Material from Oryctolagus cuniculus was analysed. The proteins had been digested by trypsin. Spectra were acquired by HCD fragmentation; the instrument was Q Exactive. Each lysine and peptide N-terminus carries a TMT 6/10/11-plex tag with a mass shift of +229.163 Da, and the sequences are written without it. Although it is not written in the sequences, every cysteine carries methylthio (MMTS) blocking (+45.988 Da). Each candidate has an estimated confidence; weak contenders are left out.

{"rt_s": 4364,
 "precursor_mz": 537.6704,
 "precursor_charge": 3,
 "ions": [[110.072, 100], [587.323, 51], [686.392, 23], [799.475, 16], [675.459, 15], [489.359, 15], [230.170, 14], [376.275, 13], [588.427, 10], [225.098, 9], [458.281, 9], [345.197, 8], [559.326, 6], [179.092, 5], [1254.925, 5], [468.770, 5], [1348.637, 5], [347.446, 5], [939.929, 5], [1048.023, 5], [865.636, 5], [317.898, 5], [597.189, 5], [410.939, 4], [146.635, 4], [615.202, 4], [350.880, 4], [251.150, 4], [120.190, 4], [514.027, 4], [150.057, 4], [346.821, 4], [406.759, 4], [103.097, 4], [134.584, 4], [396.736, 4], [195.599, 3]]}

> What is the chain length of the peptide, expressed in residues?
It has 10 residues.

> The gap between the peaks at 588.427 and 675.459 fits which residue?
A gap of 87.032 fits serine (S), residue mass 87.032.

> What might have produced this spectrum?
DLEVLHSVLK (prob. 99%)

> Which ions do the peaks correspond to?
immonium H at 110.072, b3+ at 587.323, b4+ at 686.392, b5+ at 799.475, y4+ at 675.459, y2+ at 489.359, tag ion at 230.170, y1+ at 376.275, y3+ at 588.427, internal HS at 225.098, b2+ at 458.281, b1+ at 345.197, a3+ at 559.326, b6++ at 468.770, internal LH at 251.150, y5++ at 406.759

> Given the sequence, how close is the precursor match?
Theoretical m/z 537.6676; mass error +5.3 ppm.

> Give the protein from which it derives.
Dystonin (DST, G1T6S4), residues 2278 to 2287.